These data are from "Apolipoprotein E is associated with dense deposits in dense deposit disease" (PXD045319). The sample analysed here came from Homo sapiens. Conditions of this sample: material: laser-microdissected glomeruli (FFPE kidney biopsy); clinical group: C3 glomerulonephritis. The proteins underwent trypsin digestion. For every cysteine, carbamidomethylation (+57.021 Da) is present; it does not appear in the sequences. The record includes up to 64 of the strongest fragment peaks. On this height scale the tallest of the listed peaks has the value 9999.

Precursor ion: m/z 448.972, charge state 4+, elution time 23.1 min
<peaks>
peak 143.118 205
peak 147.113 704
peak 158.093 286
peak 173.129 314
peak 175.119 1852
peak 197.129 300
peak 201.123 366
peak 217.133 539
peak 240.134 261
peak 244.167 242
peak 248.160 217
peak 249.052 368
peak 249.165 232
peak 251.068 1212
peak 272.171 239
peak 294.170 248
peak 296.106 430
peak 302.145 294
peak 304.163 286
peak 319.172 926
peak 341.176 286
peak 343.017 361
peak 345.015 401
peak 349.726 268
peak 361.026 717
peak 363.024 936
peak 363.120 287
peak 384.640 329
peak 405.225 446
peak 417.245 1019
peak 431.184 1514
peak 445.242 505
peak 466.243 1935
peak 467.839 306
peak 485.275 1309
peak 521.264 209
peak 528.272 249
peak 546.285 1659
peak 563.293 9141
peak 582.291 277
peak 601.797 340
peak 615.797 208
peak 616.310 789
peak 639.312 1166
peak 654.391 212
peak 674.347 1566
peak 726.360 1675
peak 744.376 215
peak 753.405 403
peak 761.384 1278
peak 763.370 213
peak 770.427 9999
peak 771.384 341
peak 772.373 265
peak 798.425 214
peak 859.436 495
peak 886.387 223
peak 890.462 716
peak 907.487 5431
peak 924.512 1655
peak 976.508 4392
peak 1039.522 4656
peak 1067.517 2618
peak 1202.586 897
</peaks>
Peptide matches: {"RRGVVSDHCYPFSGR": "confident"}
Modified residues: only the fixed ones
Elemental formula: C76H117N27O22S
Calculated monoisotopic mass: 1791.8587 Da
Explained intensity: 57%
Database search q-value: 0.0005
From protein: Tubulointerstitial nephritis antigen-like (TINAGL1, Q9GZM7)
Observed mass: 1791.859 Da
Labelled peaks:
y1: 175.119
y3: 319.172
y4: 466.243
y5: 563.293
y6: 726.360
y7: 886.387
b7: 770.427
b8: 907.487
b9: 1067.517
b10++: 615.797
y1-NH3: 158.093
y3-NH3: 302.145
b7-NH3: 753.405
b8-NH3: 890.462
b8-H2O++: 445.242
a9: 1039.522
Further peaks fit a co-eluting peptide: KEQVPSGAELER [z=3] - y2 304.163, y3 417.245, b4 485.275, y4 546.285, y6 674.347, y7 761.384